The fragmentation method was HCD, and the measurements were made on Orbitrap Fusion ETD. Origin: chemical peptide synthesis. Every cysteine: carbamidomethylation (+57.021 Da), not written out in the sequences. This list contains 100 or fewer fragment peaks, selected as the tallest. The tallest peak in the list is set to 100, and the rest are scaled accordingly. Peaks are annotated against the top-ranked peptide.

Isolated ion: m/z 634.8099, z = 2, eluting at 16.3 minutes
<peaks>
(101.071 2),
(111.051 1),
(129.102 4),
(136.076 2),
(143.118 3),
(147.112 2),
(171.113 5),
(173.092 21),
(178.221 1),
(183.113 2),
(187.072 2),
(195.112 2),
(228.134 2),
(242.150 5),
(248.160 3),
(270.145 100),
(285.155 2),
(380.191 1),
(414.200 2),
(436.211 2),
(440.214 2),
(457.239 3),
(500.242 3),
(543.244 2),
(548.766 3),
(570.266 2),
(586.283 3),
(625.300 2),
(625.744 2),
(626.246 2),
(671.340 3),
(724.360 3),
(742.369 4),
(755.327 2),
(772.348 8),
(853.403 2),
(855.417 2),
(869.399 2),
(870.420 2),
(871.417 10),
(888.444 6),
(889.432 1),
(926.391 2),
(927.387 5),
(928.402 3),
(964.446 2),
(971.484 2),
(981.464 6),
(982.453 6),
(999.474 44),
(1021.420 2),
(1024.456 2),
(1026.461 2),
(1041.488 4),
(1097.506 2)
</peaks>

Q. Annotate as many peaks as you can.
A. y3 = 270.15 | b10 = 999.47 | y2 = 173.09 | b9 = 871.42 | b10-NH3 = 982.45 | b10-H2O = 981.46 | y10 = 1041.49 | b8 = 742.37 | b7 = 671.34 | internal KAEQ = 457.24 | b10 2+ = 500.24 | b11 2+ = 548.77 | b8-H2O = 724.36 | y8 = 855.42 | b6 = 543.24 | b3 = 228.13 | y10-NH3 = 1024.46 | b5 = 414.20 | b9-H2O = 853.40 | b4 = 285.16 | internal GE = 187.07 | internal PP = 195.11 | a10 = 971.48 | b9 2+ = 436.21 | a2 = 101.07 | y4-H2O = 380.19

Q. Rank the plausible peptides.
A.
* AGVGEEKAEQPPG, probability 99%

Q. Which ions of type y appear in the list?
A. y2, y3, y8 and y10.

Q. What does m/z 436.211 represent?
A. m/z 436.211 represents b9 2+, namely the first 9 residues (AGVGEEKAE), charge 2+.

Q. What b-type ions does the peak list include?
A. b3, b4, b5, b6, b7, b8, b9, b10 and b11.

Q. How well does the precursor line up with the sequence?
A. A theoretical m/z of 634.8095 puts the error at +0.6 ppm.